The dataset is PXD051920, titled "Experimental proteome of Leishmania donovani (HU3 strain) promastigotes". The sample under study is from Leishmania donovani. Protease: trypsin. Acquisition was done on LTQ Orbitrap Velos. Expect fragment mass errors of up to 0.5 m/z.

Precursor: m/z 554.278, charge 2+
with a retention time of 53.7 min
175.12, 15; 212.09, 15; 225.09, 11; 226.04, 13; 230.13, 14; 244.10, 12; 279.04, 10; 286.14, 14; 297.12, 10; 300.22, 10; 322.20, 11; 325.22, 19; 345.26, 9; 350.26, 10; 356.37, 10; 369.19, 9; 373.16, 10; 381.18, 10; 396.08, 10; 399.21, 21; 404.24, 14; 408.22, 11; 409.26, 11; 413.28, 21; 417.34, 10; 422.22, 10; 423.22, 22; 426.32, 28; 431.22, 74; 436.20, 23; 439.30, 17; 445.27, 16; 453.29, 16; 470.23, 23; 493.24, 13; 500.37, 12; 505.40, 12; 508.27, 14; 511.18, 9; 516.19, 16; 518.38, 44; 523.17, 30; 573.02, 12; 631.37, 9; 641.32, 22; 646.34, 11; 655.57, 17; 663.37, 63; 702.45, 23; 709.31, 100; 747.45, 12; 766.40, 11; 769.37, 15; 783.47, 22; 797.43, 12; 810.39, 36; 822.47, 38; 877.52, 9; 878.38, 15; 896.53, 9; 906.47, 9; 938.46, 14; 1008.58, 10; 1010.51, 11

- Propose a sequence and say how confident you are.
  VGELYDQGAR (prob. 0.98)

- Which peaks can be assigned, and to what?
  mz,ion
175.12,y1
286.14,b3
381.18,b4-H2O
399.21,b4
431.22,y4
709.31,y6
822.47,y7
1008.58,y9

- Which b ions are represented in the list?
  b3 and b4.

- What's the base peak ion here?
  You are looking at y6 at m/z 709.31, which corresponds to the last 6 residues (YDQGAR), charge 1+.

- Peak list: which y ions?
  y1, y4, y6, y7 and y9.